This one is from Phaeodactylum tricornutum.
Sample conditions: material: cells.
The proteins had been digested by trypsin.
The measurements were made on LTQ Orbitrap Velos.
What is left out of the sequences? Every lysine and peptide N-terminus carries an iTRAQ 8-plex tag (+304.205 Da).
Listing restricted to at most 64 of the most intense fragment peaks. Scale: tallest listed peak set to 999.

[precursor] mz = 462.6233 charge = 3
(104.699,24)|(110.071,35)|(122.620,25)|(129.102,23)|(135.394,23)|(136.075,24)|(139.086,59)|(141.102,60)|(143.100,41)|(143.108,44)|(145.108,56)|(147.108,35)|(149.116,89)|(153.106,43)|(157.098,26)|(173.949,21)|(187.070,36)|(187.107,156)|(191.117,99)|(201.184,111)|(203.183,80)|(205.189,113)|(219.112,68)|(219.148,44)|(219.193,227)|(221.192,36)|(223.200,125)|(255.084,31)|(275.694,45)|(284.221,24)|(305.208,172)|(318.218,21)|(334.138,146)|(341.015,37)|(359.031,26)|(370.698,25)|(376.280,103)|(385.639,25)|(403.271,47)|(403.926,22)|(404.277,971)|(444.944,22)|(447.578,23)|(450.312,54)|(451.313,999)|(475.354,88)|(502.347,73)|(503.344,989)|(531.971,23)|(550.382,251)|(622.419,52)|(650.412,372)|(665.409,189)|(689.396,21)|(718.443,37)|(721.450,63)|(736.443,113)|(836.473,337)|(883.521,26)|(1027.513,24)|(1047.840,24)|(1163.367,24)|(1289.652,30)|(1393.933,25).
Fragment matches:
- y1 +K, 451.313
- y2 +V, 550.382
- y2^2+, 275.694
- y3 +D, 665.409
- y4 +A, 736.443
- b1 +V, 404.277
- b2 +V, 503.344
- b3 +F, 650.412
- b4 +A, 721.450
- b5 +D, 836.473
- a1, 376.280
- a2, 475.354
- a3, 622.419
- AD internal, 187.070
- FA-CO internal, 191.117
- FA internal, 219.112
- FAD internal, 334.138
- whole tag, 305.208
Top hit: VVFADVK (near certain, 99%)
PTMs: only the fixed ones | Molecular formula: C51[13C]14H108N14[15N]2O16 | Precursor mass error: -4.2 ppm | Share of listed intensity explained: 70% | Cleavages seen: 6 of 6 | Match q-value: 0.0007 | Protein match: Uncharacterized protein (PTTT1_LOCUS39335, A0A8J9X6U3) | Protein positions: 331-337 | Observed mass: 1384.848 Da | Order not fixed by the main ion series: none